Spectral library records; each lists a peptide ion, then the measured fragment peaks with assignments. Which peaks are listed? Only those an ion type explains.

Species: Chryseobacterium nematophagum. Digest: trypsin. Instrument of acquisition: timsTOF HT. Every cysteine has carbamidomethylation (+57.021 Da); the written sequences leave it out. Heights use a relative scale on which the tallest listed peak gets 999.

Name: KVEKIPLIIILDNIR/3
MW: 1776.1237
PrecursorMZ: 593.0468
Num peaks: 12
348.23 115 b6 2+
517.28 339 y4
574.39 168 b10 2+
598.39 216 b5
630.36 999 y5
630.93 106 b11 2+
743.44 929 y6
856.52 972 y7
893.62 766 a8
921.61 688 b8
969.61 70 y8
1034.70 579 b9
Est. probability: 99%

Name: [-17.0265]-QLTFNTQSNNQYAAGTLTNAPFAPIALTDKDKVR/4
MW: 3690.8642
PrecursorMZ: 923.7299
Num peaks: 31
587.28 132 b5
628.37 182 y11 2+
663.89 114 y12 2+
670.32 203 b6-H2O
688.33 295 b6
785.95 386 y14 2+
798.37 214 b7-H2O
816.38 120 b7
878.50 252 y16 2+
1064.60 212 y20 2+
1100.11 214 y21 2+
1131.51 157 b10
1135.64 178 y22 2+
1241.54 264 b11-H2O
1473.86 111 y13
1641.93 326 y15
1857.03 999 y17
1970.10 312 y18
2071.13 184 y19
2110.18 259 y20-H2O
2128.18 543 y20
2181.22 167 y21-H2O
2199.22 534 y21
2270.25 449 y22
2433.31 139 y23
2859.52 146 y27-NH3
2987.55 152 y28-NH3
3004.56 171 y28
3105.58 216 y29
3219.65 182 y30
3348.70 97 y31-H2O
Est. probability: 99%

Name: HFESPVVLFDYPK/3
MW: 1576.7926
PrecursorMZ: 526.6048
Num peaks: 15
285.14 98 b2
376.19 79 internal-LFD
407.24 76 y3
414.17 158 b3
483.20 303 b4-H2O
501.21 999 b4
522.26 231 y4
539.25 64 internal-LFDY
598.26 95 b5
669.32 522 y5
697.33 626 b6
778.38 75 b7-H2O
782.40 723 y6
796.40 227 b7
881.48 353 y7
Est. probability: 99%